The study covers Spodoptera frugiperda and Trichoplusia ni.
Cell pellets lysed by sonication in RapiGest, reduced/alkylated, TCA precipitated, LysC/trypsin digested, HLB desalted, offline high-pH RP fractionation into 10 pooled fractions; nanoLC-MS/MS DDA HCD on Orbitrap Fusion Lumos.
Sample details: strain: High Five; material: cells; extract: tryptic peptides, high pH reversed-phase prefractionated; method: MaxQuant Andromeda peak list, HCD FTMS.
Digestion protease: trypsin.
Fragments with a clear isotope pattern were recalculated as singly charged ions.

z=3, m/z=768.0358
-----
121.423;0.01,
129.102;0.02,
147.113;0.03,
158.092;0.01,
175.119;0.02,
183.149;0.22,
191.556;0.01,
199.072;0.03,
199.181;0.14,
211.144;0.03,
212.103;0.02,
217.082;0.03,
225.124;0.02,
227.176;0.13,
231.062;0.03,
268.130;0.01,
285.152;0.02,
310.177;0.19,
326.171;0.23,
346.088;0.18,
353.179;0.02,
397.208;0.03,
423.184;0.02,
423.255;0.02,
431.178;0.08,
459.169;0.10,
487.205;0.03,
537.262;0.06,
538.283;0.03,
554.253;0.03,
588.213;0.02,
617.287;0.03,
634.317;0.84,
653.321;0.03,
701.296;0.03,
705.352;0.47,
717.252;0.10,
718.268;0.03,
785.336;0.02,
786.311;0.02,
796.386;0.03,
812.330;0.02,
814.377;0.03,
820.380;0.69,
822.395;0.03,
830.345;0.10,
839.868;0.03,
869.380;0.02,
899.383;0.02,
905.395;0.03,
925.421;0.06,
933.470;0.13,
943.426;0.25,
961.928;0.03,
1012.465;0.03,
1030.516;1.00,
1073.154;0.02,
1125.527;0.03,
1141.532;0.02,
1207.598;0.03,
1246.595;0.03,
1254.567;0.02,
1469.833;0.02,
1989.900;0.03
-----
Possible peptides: {"LLLDDDEELSEPIDAPSTSSR": "almost certain, 99%"}
Modifications: none | Theoretical neutral mass: 2301.0860 Da | Precursor mass error: -0.2 ppm | Intensity explained: 80% | Bond coverage: 11 of 20 | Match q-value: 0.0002 | Protein match: Glutathione S-transferase C-terminal domain-containing protein homolog (LOC113508878, A0A7E5X3N4) | Species: Trichoplusia ni | Neutral mass: 2301.086 Da | Residues the ladder does not order: L3-E7, S10-E11, S17-S20
Fragment matches: 158.092: y1-NH3+ | 175.119: y1+ | 183.149: PI-CO internal | 199.072: SE-H2O internal | 199.181: a2+ | 211.144: PI internal | 217.082: SE internal | 227.176: b2+ | 231.062: DD internal | 326.171: PID internal | 346.088: DDD internal | 353.179: y7++ | 397.208: PIDA internal | 459.169: LDDD internal | 487.205: DEEL internal | 537.262: y5+ | 617.287: y6-NH3+ | 634.317: y6+ | 705.352: y7+ | 814.377: b7+ | 820.380: y8+ | 925.421: b8-H2O+ | 933.470: y9+ | 943.426: b8+ | 1030.516: y10+ | 1125.527: b10-H2O+ | 1246.595: y12+ | 1254.567: b11-H2O+